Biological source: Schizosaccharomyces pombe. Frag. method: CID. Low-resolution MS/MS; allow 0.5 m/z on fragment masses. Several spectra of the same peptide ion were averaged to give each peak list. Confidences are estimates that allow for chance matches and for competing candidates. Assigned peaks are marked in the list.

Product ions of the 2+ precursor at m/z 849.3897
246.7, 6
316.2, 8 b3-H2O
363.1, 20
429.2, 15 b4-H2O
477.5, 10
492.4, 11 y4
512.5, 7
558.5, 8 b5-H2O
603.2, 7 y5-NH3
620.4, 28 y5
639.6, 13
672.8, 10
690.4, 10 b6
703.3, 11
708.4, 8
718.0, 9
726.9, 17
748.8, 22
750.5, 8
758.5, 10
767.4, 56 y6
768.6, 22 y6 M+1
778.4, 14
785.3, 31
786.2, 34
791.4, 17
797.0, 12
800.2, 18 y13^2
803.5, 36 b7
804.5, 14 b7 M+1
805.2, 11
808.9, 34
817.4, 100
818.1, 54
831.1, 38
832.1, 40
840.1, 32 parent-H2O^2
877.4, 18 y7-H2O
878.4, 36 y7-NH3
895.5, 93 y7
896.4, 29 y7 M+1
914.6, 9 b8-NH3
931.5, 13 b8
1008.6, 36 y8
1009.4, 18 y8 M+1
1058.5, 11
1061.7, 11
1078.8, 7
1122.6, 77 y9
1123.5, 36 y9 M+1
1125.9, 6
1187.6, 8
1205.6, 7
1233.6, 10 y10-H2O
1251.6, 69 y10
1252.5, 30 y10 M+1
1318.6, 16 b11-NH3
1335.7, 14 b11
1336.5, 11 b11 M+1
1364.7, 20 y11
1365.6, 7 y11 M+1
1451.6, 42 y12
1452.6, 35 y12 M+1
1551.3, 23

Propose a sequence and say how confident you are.
1) VM[Oxidation]SIENIQM[Oxidation]QESEK (firm)

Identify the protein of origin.
Uncharacterized protein C23H3.12c (SPAC23H3.12c, O13942), residues 169 to 182.

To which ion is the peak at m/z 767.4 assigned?
m/z 767.4 is y6: the last 6 residues (MQESEK), charge 1+.